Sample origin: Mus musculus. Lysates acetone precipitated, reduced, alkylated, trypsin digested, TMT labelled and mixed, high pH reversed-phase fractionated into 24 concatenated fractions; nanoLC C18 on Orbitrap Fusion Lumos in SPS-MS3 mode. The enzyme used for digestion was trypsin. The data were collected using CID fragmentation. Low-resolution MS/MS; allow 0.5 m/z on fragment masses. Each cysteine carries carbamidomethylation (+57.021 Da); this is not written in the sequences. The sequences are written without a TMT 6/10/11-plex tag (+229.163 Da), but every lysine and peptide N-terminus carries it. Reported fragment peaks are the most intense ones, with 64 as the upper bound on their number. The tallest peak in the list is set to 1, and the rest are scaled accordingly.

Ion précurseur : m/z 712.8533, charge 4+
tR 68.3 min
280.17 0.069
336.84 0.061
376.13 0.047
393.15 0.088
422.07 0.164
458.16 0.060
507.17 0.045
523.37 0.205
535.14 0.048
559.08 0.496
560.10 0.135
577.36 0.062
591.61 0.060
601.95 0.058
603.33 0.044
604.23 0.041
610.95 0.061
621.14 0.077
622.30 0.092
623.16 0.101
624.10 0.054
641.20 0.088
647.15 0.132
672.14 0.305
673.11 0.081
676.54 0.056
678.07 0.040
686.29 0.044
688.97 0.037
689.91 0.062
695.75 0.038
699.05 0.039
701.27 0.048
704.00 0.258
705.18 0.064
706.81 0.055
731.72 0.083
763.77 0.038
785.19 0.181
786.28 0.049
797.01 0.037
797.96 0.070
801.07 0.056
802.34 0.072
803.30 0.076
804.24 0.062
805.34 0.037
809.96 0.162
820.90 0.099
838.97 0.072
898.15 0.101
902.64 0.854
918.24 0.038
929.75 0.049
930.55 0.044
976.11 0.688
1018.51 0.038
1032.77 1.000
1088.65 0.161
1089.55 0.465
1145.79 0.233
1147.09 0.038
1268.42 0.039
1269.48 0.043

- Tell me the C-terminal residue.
  R, that is, arginine.

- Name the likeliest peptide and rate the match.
  LDSGECVEGLRENDFLLIHSCR
How sure: 99%
Not ruled out: none

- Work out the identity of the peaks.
  y3+ 422.07
y4+ 559.08
y4++ 280.17
y5+ 672.14
y6+ 785.19
y6++ 393.15
y7+ 898.15
y8++ 523.37
y15++ 929.75
b2+ 458.16
b14++ 902.64
b15++ 976.11
b16++ 1032.77
b17++ 1088.65
b18++ 1145.79
b19+++ 809.96
y4+ isotope 560.10
y5+ isotope 673.11
y6+ isotope 786.28

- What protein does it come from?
  GRB2-associated and regulator of MAPK protein (Garem1, Q3UFT3), residues 38 to 59.

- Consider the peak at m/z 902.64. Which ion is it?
  m/z 902.64: b14++, the first 14 residues (LDSGECVEGLREND), charge 2+.